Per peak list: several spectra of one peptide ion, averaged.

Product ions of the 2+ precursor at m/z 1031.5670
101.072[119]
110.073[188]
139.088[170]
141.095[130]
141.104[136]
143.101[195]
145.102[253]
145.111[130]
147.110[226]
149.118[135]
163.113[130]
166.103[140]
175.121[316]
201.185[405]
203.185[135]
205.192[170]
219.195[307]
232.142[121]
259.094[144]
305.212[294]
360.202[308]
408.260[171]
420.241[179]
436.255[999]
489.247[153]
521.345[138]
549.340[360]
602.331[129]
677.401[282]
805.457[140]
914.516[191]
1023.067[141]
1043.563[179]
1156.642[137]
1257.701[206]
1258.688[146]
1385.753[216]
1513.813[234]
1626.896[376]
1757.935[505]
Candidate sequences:
1) [iTRAQ8plex]-MLQQTIEQALLEQGR [0.99]
Explained peaks:
101.072 → Imm-Q
175.121 → y1
232.142 → y2
305.212 → intact tag
360.202 → y3
408.260 → a1
436.255 → b1
489.247 → y4
521.345 → a2
549.340 → b2
602.331 → y5
677.401 → b3
805.457 → b4
914.516 → y8
1023.067 → precursor-NH3++
1043.563 → y9
1156.642 → y10
1257.701 → y11
1258.688 → b8-H2O
1385.753 → y12
1513.813 → y13
1626.896 → y14

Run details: Species sampled: Escherichia coli. The fragments were produced by HCD.